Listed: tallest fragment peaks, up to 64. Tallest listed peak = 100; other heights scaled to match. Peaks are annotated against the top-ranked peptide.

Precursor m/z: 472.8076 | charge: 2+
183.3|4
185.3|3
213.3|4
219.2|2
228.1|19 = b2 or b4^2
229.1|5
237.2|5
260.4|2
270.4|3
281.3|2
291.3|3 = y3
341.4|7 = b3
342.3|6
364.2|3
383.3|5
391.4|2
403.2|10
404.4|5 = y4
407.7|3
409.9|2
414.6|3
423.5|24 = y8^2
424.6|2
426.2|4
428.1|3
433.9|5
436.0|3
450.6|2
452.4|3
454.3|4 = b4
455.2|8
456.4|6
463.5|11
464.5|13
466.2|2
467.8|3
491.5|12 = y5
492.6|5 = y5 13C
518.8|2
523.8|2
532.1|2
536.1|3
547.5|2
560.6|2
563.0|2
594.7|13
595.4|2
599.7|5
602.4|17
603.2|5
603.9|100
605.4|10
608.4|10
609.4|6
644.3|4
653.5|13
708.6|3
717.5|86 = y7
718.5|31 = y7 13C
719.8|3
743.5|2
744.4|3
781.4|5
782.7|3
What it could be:
1) VKLLSISGK | 0.99
Modifications: none; Formula: C43H81N11O12; Calculated monoisotopic mass: 943.6066 Da; Error: -6.3 ppm; Cleavages seen: 6 of 8; Protein: Nucleophosmin (NPM1, P06748); Organism: Homo sapiens; Measured neutral mass: 943.601 Da; Order not shown by the fragments: S7-K9

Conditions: The sample originates from Homo sapiens. Digested with trypsin. Fragmentation: CID; instrument: LTQ Orbitrap Velos. MS2 resolution: low (0.5 m/z tolerance).